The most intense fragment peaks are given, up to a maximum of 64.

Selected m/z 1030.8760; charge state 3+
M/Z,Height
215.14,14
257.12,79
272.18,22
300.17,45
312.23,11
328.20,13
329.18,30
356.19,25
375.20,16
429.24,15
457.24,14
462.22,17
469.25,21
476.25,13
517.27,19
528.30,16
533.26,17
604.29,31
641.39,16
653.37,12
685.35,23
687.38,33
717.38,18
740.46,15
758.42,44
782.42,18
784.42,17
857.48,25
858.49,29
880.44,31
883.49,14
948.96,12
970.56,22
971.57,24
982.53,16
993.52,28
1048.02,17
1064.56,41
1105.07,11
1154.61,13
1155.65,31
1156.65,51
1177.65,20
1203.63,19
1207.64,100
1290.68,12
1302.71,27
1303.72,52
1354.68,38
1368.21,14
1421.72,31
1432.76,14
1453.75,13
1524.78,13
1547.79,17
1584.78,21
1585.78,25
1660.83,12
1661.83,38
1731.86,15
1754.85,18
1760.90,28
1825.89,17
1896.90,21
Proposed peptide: GAQVTDIVVLVVAADDAVM(ox)PQTVEAINHAK 99%
Mods: oxidation on M19
Molecular formula: C134H224N36O45S
Error: -0.2 ppm
Share of listed intensity explained: 36%
Backbone bonds with an ion: 18 of 29
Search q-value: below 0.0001
Observed mass: 3089.606 Da
Order not fixed by the main ion series: G1-Q3, D6-I7, P20-Q21, T22-V23, A25-I26, N27-K30
Fragment annotation: 257.12: b3; 312.23: int IVV; 328.20: a4; 356.19: b4; 457.24: b5; 469.25: y4; 653.37: y6; 685.35: b7; 782.42: y7; 784.42: b8; 883.49: b9; 948.96: y18^2; 982.53: y9; 1048.02: y20^2; 1203.63: y23^2; 1207.64: y11; 1290.68: y12-64; 1354.68: y12; 1368.21: y26^2; 1453.75: y13; 1524.78: y14; 1754.85: y16; 1825.89: y17; 1896.90: y18
Probably co-isolated: TLNFYDELALYIAAGEEK/2 at m/z 1030.52, with 215.14: b2; 329.18: b3; 462.22: y4; 476.25: b4; 533.26: y5; 604.29: y6; 717.38: y7; 880.44: y8; 993.52: y9; 1064.56: y10; 1177.65: y11; 1421.72: y13; 1584.78: y14

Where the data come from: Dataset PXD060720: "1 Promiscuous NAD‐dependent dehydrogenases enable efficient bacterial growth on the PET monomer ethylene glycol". Biological source: Paracoccus denitrificans SD1. The sample: material: cells. Cleavage enzyme: trypsin. Fragmentation: HCD; instrument: Orbitrap Exploris 480.